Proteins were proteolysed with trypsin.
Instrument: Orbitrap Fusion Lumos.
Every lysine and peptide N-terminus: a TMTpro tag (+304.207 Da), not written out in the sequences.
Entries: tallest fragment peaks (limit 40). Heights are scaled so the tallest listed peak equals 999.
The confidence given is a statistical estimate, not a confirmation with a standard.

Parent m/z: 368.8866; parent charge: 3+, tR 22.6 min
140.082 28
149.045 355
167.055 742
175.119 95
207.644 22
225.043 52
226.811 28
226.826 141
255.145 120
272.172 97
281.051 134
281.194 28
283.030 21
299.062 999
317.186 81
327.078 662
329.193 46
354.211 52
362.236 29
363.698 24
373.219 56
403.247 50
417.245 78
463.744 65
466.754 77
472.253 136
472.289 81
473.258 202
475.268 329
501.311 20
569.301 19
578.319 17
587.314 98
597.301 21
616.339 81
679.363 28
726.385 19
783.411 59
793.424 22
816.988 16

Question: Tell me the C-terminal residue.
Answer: Arginine, R.

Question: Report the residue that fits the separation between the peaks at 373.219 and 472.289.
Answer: A residue mass of 99.068, that of valine (V), matches the observed gap of 99.070.

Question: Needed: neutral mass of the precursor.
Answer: It comes to 1103.638 Da, via (m/z − 1.00728) × 3.

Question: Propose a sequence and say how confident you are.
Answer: GRDVTPR
Estimated confidence: 0.99

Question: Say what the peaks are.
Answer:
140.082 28 ?
149.045 355 ?
167.055 742 ?
175.119 95 y1
207.644 22 ?
225.043 52 ?
226.811 28 ?
226.826 141 ?
255.145 120 y2-NH3
272.172 97 y2
281.051 134 ?
281.194 28 ?
283.030 21 ?
299.062 999 ?
317.186 81 b3^2
327.078 662 ?
329.193 46 ?
354.211 52 ?
362.236 29 b1
363.698 24 y6-NH3^2
373.219 56 y3
403.247 50 ?
417.245 78 b5^2
463.744 65 ?
466.754 77 ?
472.253 136 ?
472.289 81 y4
473.258 202 ?
475.268 329 ?
501.311 20 b2-NH3
569.301 19 y5-H2O
578.319 17 ?
587.314 98 y5
597.301 21 ?
616.339 81 b3-NH3
679.363 28 ?
726.385 19 y6-NH3
783.411 59 ?
793.424 22 ?
816.988 16 ?

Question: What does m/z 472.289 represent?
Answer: What appears at m/z 472.289 is y4, namely the last 4 residues (VTPR), charge 1+.

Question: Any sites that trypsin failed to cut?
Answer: 1 missed: after R2.

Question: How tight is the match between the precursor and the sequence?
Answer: A theoretical m/z of 368.8863 puts the error at +0.7 ppm.